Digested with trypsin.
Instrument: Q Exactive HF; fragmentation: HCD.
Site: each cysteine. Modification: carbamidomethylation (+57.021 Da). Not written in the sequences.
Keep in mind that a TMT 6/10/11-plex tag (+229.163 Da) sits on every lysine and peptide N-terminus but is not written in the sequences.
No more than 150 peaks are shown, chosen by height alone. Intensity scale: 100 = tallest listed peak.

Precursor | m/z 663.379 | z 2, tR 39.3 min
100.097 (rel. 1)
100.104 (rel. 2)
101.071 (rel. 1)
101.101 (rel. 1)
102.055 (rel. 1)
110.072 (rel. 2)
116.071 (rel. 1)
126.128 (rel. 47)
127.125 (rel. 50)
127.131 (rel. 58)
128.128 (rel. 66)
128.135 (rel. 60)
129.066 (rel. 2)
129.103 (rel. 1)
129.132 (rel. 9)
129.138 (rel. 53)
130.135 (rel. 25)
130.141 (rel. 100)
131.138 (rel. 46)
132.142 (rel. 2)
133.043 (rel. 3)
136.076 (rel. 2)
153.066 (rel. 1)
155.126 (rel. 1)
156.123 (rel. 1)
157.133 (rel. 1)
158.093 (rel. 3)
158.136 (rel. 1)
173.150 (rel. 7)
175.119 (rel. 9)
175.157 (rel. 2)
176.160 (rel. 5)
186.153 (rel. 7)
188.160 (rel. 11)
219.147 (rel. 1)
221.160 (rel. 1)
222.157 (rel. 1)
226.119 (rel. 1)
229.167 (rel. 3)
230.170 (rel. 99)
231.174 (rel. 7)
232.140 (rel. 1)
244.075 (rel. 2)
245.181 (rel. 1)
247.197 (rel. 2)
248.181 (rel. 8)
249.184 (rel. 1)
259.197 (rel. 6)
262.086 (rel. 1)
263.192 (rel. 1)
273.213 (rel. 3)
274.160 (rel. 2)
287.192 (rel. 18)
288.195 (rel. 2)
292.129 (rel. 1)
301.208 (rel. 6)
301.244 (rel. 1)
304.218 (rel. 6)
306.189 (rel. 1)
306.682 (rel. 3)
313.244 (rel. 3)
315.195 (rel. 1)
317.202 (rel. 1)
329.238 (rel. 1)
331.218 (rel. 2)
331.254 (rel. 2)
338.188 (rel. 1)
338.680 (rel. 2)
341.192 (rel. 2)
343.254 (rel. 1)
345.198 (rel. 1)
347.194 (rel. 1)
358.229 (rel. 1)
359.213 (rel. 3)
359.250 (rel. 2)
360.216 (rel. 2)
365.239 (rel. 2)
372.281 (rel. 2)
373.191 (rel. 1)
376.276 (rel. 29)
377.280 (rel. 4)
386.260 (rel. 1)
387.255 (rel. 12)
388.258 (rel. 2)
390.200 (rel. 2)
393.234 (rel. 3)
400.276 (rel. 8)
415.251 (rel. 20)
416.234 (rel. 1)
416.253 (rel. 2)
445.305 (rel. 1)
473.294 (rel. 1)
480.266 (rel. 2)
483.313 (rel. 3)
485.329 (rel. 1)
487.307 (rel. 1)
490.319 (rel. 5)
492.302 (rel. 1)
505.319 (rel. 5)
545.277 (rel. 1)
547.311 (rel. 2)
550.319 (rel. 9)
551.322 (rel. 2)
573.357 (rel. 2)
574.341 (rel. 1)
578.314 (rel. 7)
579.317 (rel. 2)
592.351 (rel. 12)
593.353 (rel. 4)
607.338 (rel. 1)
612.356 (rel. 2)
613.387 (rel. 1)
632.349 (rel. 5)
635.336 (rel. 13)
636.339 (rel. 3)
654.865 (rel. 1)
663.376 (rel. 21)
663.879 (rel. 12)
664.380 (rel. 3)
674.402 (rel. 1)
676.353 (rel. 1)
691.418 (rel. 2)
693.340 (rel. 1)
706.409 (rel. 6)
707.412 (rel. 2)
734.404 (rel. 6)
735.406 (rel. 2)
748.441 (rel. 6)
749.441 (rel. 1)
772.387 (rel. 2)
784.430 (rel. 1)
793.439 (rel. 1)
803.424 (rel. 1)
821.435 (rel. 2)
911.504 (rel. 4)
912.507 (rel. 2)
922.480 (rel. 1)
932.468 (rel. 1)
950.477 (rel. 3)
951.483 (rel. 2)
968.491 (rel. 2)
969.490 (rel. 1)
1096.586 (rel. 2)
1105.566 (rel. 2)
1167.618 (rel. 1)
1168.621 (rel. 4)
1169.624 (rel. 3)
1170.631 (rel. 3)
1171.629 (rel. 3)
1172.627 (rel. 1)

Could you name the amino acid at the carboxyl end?
Lysine, K.

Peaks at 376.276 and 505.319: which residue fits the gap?
For a gap of 129.043, the match is glutamate (E), with residue mass 129.043.

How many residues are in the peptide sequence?
It contains 8 residues.

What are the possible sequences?
1) GQYGVSEK: confident, 99%

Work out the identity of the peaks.
- 376.276: y1 +K
- 505.319: y2 +E
- 592.351: y3 +S
- 691.418: y4 +V
- 748.441: y5 +G
- 911.504: y6 +Y
- 287.192: b1 +G
- 415.251: b2 +Q
- 578.314: b3 +Y
- 635.336: b4 +G
- 734.404: b5 +V
- 821.435: b6 +S
- 950.477: b7 +E
- 359.250: y1-NH3
- 487.307: y2-H2O
- 574.341: y3-H2O
- 803.424: b6-H2O
- 932.468: b7-H2O
- 259.197: a1
- 387.255: a2
- 550.319: a3
- 607.338: a4
- 706.409: a5
- 793.439: a6
- 922.480: a7
- 654.865: precursor-NH3++
- 663.376: precursor++
- 101.071: immonium Q
- 102.055: immonium E
- 136.076: immonium Y
- 230.170: intact tag
- 126.128: reporter
- 127.125: reporter
- 127.131: reporter
- 128.128: reporter
- 128.135: reporter
- 129.132: reporter
- 129.138: reporter
- 130.135: reporter
- 130.141: reporter
- 131.138: reporter
- 132.142: reporter M+1
- 231.174: intact tag M+1
- 288.195: b1 M+1
- 377.280: y1 M+1
- 388.258: a2 M+1
- 416.253: b2 M+1
- 551.322: a3 M+1
- 579.317: b3 M+1
- 593.353: y3 M+1
- 636.339: b4 M+1
- 663.879: precursor++ M+1
- 664.380: precursor++ M+2
- 707.412: a5 M+1
- 735.406: b5 M+1
- 749.441: y5 M+1
- 912.507: y6 M+1
- 951.483: b7 M+1

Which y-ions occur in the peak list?
y1, y2, y3, y4, y5 and y6.

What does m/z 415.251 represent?
m/z 415.251 is identified as b2, representing the first 2 residues (GQ), charge 1+.

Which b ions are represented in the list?
b1, b2, b3, b4, b5, b6 and b7.